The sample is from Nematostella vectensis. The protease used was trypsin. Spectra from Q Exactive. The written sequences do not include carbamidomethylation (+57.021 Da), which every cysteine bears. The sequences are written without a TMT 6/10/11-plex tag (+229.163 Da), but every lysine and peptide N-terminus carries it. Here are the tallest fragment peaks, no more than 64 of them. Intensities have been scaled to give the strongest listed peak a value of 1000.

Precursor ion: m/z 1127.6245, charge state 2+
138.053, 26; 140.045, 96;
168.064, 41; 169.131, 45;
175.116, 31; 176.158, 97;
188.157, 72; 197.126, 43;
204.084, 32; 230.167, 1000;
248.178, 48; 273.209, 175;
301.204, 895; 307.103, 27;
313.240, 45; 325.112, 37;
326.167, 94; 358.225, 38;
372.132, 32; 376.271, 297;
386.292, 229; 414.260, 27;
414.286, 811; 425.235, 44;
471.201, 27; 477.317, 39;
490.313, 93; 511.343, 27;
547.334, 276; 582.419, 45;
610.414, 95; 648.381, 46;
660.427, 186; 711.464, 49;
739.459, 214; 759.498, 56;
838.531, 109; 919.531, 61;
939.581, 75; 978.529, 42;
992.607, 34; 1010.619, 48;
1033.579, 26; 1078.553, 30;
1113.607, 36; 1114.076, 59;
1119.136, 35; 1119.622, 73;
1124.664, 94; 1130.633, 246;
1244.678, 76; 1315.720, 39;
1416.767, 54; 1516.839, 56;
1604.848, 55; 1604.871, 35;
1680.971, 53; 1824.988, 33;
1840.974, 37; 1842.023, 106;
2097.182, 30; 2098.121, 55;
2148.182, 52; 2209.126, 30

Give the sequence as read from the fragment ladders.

The precursor is at m/z 1127.6245, its charge is 2+, and its neutral mass is 2253.234 Da.

From the C-terminus, the y series, with water plus one proton (19.018) as its origin:
y1 376.271: +357.253 = K(+229.16)
y2 490.313: +114.042 = N
y3 547.334: +57.021 = G
y4 660.427: +113.093 = L/I
y5 759.498: +99.071 = V
y6 919.531: +160.033 = C(+57.02)
y7 1033.579: +114.048 = N
y8 1130.633: +97.054 = P
y9 1244.678: +114.045 = N
y10 1315.720: +71.042 = A
y11 1416.767: +101.047 = T
From: last y ion; to: whole peptide (MH+); difference: 837.47 = an unread stretch

b series, N-terminal residue first, counted from a proton (1.007):
b1 301.204: +300.197 = A with the terminal +229.16
b2 414.286: +113.082 = L/I
b3 511.343: +97.057 = P
b4 610.414: +99.071 = V
b5 739.459: +129.045 = E
b6 838.531: +99.072 = V
b7 939.581: +101.050 = T
b8 1010.619: +71.038 = A
b9 1124.664: +114.045 = N

The peptide that matches is ALPVEVTANPNCVLGNK, with a calculated mass of 2253.256 Da. Telling L from I takes more than these masses.

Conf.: 99%
Ion assignments:
376.271	y1
490.313	y2
547.334	y3
660.427	y4
759.498	y5
919.531	y6
1033.579	y7
1130.633	y8
1244.678	y9
1315.720	y10
1416.767	y11
1840.974	y15
301.204	b1
414.286	b2
511.343	b3
610.414	b4
739.459	b5
838.531	b6
939.581	b7
1010.619	b8
1124.664	b9
1113.607	y8-17
992.607	b8-18
273.209	a1
386.292	a2
582.419	a4
711.464	a5
1119.136	parent-17(2+)